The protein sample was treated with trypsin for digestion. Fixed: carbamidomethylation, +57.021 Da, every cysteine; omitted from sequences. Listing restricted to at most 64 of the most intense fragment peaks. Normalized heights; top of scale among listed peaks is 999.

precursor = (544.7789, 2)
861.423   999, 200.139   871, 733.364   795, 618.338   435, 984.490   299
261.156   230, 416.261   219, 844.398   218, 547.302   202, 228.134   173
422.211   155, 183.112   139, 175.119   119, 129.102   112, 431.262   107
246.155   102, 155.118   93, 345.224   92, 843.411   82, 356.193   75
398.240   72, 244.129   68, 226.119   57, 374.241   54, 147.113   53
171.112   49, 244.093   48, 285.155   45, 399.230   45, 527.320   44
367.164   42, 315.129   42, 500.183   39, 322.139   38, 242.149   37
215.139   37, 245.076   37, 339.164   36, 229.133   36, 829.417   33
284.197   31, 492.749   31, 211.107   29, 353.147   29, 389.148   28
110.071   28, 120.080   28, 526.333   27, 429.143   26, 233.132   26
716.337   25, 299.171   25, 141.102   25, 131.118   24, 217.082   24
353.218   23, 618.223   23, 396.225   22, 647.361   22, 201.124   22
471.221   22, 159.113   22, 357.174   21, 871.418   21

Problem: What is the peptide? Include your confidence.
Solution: NLQDAMAVAR
How sure: near certain

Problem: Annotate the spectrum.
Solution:
| m/z | ion |
|---|---|
| 175.119 | y1 +R |
| 246.155 | y2 +A |
| 345.224 | y3 +V |
| 416.261 | y4 +A |
| 547.302 | y5 +M |
| 618.338 | y6 +A |
| 733.364 | y7 +D |
| 861.423 | y8 +Q |
| 228.134 | b2 +NL |
| 356.193 | b3 +Q |
| 471.221 | b4 +D |
| 716.337 | y7-NH3 |
| 844.398 | y8-NH3 |
| 422.211 | y8-H2O^2 |
| 211.107 | b2-NH3 |
| 339.164 | b3-NH3 |
| 200.139 | a2 |
| 171.112 | AV internal |
| 242.149 | LQ internal |
| 244.093 | QD internal |
| 315.129 | QDA internal |
| 357.174 | LQD internal |
| 389.148 | DAMA internal |

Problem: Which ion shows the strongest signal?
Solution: Peak m/z 861.423 -> y8: the last 8 residues (QDAMAVAR), charge 1+.

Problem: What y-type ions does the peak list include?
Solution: y1, y2, y3, y4, y5, y6, y7 and y8.

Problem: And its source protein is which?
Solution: T-complex protein 1 subunit gamma (CCT3, P39077), residues 395 to 404.

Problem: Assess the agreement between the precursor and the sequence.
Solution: Expected m/z 544.7795; deviation -1.1 ppm.